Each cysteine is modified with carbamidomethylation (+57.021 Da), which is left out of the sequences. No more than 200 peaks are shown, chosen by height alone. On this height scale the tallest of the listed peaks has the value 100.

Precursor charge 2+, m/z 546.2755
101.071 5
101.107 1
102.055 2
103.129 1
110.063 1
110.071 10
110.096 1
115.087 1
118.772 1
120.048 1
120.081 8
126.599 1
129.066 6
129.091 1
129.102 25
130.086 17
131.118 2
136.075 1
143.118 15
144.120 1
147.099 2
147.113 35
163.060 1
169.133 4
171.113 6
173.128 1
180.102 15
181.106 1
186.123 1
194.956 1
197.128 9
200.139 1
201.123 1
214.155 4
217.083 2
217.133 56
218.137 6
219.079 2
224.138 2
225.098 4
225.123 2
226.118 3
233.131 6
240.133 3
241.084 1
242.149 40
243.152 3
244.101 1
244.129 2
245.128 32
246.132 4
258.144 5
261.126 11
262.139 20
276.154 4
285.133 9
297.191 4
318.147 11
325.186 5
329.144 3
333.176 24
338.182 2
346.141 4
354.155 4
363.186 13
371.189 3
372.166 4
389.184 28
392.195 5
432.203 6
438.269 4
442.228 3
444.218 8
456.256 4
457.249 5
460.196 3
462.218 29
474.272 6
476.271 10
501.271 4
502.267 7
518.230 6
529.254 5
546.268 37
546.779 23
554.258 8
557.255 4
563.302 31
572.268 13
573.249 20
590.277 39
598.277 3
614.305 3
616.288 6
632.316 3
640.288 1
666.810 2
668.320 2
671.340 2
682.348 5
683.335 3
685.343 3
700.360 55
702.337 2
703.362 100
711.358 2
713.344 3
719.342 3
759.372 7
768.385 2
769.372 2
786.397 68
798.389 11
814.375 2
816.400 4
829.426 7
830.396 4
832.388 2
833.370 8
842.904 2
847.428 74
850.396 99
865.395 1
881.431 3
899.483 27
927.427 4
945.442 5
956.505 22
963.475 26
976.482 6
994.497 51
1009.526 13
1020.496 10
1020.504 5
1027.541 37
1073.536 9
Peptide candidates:
1) AGLM(ox)LQEADK, 0.99
Mods: oxidation on M4; Elemental formula: C45H78N12O17S; Precursor error: +3.3 ppm; Matched intensity: 50%; Bonds covered: 9 of 9
Fragment assignments: y_6 703.362, y_7 850.396, y_7-CH4SO 786.397, b_3 242.149, y_5 590.277, y_1 147.113, y_4 462.218, b_4 389.184, y_8-CH4SO 899.483, y_8 963.475, y_1-H2O 129.102, y_3 333.176, y_9-CH4SO 956.505, y_5-NH3 573.249, y_2 262.139, y_1-NH3 130.086, y_5-H2O 572.268, internal GLM(ox) 318.147, y_7-NH3 833.370, b_7 759.372, b_5 502.267, a_5 474.272, internal M(ox)LQE 518.230, b_2 129.066, b_4-CH4SO 325.186, y_9 1020.504, b_9 945.442, a_2 101.071, a_3 214.155, b_9-H2O 927.427, b_5-CH4SO 438.269, b_3 13C 243.152, b_9-CH4SO 881.431, internal LQE 371.189, internal QEA 329.144, internal LQEA 442.228, y_6-H2O 685.343, y_2-H2O 244.129, E immonium 102.055, y_7-H2O 832.388, b_3-H2O 224.138, K immonium 101.107

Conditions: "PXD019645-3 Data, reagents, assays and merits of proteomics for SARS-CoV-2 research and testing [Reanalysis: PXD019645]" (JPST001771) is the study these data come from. The sample: material: cells. Peptides were generated by digestion with trypsin. The spectra were recorded on Orbitrap Fusion Lumos.